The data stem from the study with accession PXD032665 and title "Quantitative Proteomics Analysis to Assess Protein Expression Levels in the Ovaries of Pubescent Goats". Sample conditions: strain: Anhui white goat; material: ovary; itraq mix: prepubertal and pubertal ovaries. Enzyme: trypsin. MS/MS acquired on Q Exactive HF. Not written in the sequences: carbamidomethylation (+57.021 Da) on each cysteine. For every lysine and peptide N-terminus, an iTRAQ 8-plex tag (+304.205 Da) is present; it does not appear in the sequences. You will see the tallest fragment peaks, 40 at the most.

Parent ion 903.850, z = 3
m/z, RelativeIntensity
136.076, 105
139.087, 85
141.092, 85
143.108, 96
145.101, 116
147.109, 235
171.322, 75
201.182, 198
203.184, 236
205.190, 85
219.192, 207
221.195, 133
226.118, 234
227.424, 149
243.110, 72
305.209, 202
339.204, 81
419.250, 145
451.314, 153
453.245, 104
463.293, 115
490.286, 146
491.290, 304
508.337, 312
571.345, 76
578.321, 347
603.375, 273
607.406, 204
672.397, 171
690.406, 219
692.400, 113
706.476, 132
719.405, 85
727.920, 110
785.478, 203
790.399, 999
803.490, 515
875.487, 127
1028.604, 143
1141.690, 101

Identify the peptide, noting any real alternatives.
NAISLPQLNQAAYDSLVVGK - confident

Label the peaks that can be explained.
ion	m/z
y1 +K	451.314
y2 +G	508.337
y3 +V	607.406
y4 +V	706.476
y11²⁺	727.920
b1 +N	419.250
b2 +A	490.286
b3 +I	603.375
b4 +S	690.406
b5 +L	803.490
b7 +PQ	1028.604
b8 +L	1141.690
y11-NH3²⁺	719.405
b4-H2O	672.397
b5-H2O	785.478
int. PQ	226.118
int. NQ	243.110
int. LPQ	339.204
int. PQLN	453.245
imm. Y	136.076